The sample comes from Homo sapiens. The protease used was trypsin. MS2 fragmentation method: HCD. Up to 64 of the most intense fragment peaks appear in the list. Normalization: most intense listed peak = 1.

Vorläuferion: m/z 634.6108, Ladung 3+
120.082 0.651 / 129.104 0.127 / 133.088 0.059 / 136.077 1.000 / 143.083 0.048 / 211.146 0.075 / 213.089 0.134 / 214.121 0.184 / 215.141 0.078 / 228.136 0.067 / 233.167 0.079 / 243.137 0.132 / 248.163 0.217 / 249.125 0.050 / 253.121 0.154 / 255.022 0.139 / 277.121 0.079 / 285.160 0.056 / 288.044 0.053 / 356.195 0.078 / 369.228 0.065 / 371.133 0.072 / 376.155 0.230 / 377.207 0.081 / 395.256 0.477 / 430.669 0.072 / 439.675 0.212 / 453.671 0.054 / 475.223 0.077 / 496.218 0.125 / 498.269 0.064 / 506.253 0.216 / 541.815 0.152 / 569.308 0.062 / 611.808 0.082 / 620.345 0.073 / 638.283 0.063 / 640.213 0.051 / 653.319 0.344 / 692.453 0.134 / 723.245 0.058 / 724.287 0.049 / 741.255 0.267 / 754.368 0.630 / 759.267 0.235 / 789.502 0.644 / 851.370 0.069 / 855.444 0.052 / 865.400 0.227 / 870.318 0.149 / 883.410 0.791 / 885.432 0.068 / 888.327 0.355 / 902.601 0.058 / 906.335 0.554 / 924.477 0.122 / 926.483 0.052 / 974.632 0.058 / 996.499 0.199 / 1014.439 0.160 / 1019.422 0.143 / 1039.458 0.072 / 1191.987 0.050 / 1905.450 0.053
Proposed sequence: EEHM[+15.9949]DTFIETFEETK
Conf.: very strong
Modifications: oxidation on M4
Formula: C82H120N18O32S
Error: +3.6 ppm
Backbone bonds with an ion: 8 of 14
Source protein: Intraflagellar transport protein 74 homolog (IFT74, Q96LB3)
Protein positions: 365-379
Organism: Homo sapiens
Stretches of unproven order: E1-T6, T14-K15
What each peak is: 120.08 is imm(F), 129.10 is y1-H2O, 215.14 is int. IE-CO, 243.14 is int. IE, 248.16 is y2, 249.13 is int. TF, 277.12 is int. FE, 371.13 is b6-H2O++, 377.21 is y3, 453.67 is b7++, 506.25 is y4, 640.21 is b5-H2O, 653.32 is y5, 741.26 is b6-H2O, 754.37 is y6, 759.27 is b6, 865.40 is y7-H2O, 883.41 is y7, 888.33 is b7-H2O, 906.34 is b7, 996.50 is y8, 1019.42 is b8